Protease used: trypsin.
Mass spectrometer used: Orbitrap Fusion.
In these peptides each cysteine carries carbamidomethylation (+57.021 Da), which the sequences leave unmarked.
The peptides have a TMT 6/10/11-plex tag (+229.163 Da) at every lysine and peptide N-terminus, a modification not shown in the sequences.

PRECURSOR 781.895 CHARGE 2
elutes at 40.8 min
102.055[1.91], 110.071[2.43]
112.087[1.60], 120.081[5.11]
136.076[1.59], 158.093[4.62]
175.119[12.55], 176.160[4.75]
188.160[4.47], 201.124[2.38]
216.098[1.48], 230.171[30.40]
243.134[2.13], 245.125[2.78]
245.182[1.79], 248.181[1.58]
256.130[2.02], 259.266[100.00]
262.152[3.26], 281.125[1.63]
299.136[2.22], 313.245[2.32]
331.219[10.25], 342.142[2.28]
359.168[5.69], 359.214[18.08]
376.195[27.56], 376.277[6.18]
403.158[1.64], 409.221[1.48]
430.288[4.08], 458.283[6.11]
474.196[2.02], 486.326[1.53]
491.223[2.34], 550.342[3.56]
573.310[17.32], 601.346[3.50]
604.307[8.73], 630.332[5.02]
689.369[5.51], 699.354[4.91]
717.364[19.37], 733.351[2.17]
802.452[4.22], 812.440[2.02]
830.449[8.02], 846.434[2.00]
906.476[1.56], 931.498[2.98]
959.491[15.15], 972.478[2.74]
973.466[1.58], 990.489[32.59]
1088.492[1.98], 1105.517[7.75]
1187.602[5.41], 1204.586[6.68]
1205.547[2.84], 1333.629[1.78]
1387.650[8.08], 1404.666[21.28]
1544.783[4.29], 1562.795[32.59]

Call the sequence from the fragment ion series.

The 2+ precursor at m/z 781.895 corresponds to a neutral mass of 1561.775 Da.

y series, read from the C-terminus, beginning at water plus a proton (19.018):
y1 175.119: +156.101 = R
y2 262.152: +87.033 = S
y3 376.195: +114.043 = N
y4 491.223: +115.028 = D
y5 604.307: +113.084 = L/I
y6 733.351: +129.044 = E
y7 846.434: +113.083 = L/I
y9 990.489: +144.055 = perhaps G + S (order unknown)
y10 1105.517: +115.028 = D
y11 1204.586: +99.069 = V
Remainder from the last y ion to MH+: 358.20 = E with the terminal +229.16

b-ion ladder, read starting at the N-terminus, from a single proton (1.007):
b1 359.214: +358.207 = E with the terminal +229.16
b2 458.283: +99.069 = V
b3 573.310: +115.027 = D
b4 630.332: +57.022 = G
b5 717.364: +87.032 = S
b6 830.449: +113.085 = L/I
b7 959.491: +129.042 = E
b9 1187.602: +228.111 = perhaps D + L/I, or E + V, or M + P (order unknown)
From the final b ion to the whole peptide (MH+ minus water): 357.17 = unidentified residues

Calculated mass 1561.779 Da; matched peptide EVDGSIELDNSR. These steps cannot tell L from I.

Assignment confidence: 0.99
Labelled peaks: 102.055 -> E immonium, 112.087 -> R-NH3 immonium, 158.093 -> y1-NH3, 175.119 -> y1, 201.124 -> internal SI, 230.171 -> tag ion, 243.134 -> internal IE, 245.125 -> y2-NH3, 262.152 -> y2, 331.219 -> a1, 359.168 -> y3-NH3, 359.214 -> b1, 376.195 -> y3, 430.288 -> a2, 458.283 -> b2, 474.196 -> y4-NH3, 491.223 -> y4, 573.310 -> b3, 604.307 -> y5, 630.332 -> b4, 689.369 -> a5, 699.354 -> b5-H2O, 717.364 -> b5, 733.351 -> y6, 802.452 -> a6, 812.440 -> b6-H2O, 830.449 -> b6, 846.434 -> y7, 931.498 -> a7, 959.491 -> b7, 972.478 -> y9-H2O, 973.466 -> y9-NH3, 990.489 -> y9, 1088.492 -> y10-NH3, 1105.517 -> y10, 1187.602 -> b9, 1204.586 -> y11, 1562.795 -> prec